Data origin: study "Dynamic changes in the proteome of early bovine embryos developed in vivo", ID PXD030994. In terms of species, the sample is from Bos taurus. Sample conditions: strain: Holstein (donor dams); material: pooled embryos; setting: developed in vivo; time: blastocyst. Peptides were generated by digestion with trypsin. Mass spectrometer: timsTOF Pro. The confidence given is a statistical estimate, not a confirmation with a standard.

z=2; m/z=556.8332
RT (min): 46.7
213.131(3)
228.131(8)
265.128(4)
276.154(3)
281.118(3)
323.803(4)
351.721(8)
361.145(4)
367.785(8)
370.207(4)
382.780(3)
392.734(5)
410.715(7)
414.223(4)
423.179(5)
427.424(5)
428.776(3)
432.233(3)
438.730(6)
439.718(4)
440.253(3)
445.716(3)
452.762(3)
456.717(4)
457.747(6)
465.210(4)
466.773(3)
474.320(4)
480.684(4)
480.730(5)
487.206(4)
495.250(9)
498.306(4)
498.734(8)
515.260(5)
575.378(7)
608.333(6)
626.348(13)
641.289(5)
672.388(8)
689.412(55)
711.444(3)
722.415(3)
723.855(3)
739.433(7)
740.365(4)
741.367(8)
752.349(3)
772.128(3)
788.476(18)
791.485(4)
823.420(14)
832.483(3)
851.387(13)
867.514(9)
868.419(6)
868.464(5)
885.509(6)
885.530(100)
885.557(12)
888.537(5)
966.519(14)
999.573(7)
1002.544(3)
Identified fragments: b2 at 228.13, y4 at 474.32, y5 at 575.38, int(PVNTTL) at 626.35, y6-NH3 at 672.39, y6 at 689.41, y7 at 788.48, y8-H2O at 867.51, y8 at 885.53, y9 at 999.57
Interpretation: LNPVNTTLLK
Probability: 99%
Chemical formula: C50H89N13O15; Calculated monoisotopic mass: 1111.6601 Da; Precursor error: -7.4 ppm; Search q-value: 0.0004; Protein: Protein NDRG3 (NDRG3, A7MB28); Position in protein: 277-286; Species: Bos taurus; Stretches of unproven order: T7-K10